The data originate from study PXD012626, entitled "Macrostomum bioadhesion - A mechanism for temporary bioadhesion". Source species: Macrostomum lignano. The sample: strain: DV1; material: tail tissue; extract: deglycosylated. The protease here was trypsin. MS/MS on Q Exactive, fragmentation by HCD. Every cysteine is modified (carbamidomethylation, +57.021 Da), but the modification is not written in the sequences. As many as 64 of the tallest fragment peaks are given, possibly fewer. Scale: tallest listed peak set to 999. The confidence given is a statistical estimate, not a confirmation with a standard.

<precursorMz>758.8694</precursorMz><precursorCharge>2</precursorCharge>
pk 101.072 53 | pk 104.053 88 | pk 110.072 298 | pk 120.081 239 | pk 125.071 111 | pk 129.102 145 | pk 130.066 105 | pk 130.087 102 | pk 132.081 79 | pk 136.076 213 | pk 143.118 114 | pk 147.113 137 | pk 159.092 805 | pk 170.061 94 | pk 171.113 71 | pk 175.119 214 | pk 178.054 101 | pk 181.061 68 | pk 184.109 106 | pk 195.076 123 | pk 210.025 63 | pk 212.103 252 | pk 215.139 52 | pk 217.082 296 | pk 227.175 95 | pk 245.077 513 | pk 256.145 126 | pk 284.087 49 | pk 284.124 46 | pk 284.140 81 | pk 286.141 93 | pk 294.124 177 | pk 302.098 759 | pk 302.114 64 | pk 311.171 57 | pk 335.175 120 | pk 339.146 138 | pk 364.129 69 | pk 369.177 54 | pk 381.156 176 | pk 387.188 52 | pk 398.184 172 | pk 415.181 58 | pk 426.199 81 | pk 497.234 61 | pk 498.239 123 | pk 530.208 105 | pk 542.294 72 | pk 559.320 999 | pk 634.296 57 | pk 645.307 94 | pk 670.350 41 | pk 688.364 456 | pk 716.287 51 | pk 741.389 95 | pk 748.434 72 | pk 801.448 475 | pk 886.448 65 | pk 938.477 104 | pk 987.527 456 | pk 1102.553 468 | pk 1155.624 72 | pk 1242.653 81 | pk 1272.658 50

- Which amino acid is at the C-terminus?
  That is arginine (R).

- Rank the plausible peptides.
  DEGLDWLEPSSLR [99%]

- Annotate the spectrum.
  143.118 is internal GL-28, 159.092 is W immonium, 171.113 is internal GL, 175.119 is y1, 217.082 is a2, 245.077 is b2, 284.087 is b3-18, 286.141 is internal GLD, 302.098 is b3, 302.114 is internal DW, 387.188 is a4, 415.181 is b4, 530.208 is b5, 542.294 is y5-17, 559.320 is y5, 670.350 is y6-18, 688.364 is y6, 716.287 is b6, 801.448 is y7, 987.527 is y8, 1102.553 is y9, 1272.658 is y11